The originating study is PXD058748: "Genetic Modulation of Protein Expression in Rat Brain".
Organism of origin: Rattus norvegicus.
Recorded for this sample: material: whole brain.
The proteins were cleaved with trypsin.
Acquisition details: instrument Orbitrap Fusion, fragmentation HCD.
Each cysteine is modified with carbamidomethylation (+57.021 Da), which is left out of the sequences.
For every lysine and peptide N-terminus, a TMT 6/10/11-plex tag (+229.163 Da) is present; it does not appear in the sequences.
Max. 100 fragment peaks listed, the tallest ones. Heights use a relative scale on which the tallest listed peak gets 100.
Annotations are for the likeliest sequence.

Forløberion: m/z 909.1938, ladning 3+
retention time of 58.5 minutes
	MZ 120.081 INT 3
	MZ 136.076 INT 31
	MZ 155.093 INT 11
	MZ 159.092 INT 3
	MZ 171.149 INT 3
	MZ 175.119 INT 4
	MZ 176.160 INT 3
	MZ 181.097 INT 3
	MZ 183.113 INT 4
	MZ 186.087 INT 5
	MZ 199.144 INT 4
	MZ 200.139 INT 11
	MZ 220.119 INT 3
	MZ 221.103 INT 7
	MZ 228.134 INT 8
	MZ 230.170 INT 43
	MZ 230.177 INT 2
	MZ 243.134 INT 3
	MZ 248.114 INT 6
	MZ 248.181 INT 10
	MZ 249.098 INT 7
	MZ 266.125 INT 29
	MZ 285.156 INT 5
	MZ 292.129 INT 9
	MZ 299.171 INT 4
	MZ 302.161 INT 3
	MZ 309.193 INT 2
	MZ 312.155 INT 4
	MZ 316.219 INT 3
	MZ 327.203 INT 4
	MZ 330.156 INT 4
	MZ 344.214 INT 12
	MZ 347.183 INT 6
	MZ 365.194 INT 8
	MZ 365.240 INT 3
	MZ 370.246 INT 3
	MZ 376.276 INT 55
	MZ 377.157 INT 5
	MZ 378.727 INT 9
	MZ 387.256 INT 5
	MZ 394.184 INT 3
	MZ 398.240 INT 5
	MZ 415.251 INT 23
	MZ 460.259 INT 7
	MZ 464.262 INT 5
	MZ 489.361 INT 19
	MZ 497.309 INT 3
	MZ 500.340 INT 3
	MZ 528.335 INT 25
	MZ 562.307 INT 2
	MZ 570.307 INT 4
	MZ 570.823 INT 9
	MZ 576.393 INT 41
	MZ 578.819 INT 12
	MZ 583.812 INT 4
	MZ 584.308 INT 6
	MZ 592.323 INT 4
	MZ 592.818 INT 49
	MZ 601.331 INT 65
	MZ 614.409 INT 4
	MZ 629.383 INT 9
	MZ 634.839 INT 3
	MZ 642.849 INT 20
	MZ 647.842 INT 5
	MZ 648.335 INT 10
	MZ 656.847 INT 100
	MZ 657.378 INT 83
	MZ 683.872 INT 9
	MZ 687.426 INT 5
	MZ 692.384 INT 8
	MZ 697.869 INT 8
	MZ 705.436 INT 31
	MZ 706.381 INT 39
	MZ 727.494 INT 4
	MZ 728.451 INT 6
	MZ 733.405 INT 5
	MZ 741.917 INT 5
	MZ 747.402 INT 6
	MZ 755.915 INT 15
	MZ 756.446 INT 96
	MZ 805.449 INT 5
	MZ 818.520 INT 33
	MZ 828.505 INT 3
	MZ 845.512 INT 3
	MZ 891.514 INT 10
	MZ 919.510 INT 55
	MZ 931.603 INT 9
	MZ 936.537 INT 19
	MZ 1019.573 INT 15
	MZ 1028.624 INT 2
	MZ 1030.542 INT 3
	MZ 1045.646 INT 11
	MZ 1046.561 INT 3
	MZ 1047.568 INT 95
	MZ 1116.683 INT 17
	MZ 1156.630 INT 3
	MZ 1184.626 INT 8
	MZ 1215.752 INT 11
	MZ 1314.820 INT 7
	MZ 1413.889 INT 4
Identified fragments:
  376.276 y1
  489.361 y2
  576.393 y3
  705.436 y4
  818.520 y5
  931.603 y6
  1045.646 y7
  1116.683 y8
  1215.752 y9
  1314.820 y10
  1413.889 y11
  344.214 b1
  415.251 b2
  528.335 b3
  657.378 b4
  756.446 b5
  919.510 b6
  1047.568 b7
  1184.626 b8
  592.818 b8++
  656.847 b9++
  706.381 b10++
  755.915 b11++
  805.449 b12++
  687.426 y4-H2O
  1028.624 y7-NH3
  1030.542 b7-NH3
  583.812 b8-H2O++
  584.308 b8-NH3++
  647.842 b9-H2O++
  648.335 b9-NH3++
  697.869 b10-NH3++
  747.402 b11-NH3++
  316.219 a1
  387.256 a2
  500.340 a3
  629.383 a4
  728.451 a5
  891.514 a6
  1019.573 a7
  1156.630 a8
  171.149 internal-VV-CO
  186.087 internal-AN
  199.144 internal-VV
  200.139 internal-QV-CO
  228.134 internal-QV
  243.134 internal-LE
  266.125 internal-QH
  285.156 internal-VAN
  292.129 internal-YQ
  299.171 internal-ANI
  327.203 internal-QVV
  365.194 internal-HQV
  394.184 internal-QHQ
  398.240 internal-VANI
  464.262 internal-HQVV
  136.076 Y immonium
  230.170 tag ion
Candidates:
1. NALEVYQHQVVVANILESIK	0.99
Modifications: only the fixed ones; Calculated monoisotopic mass: 2724.5580 Da; Error: +0.6 ppm; Backbone bonds with an ion: 19 of 19; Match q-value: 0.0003; Taxon: Rattus norvegicus; Stretches of unproven order: none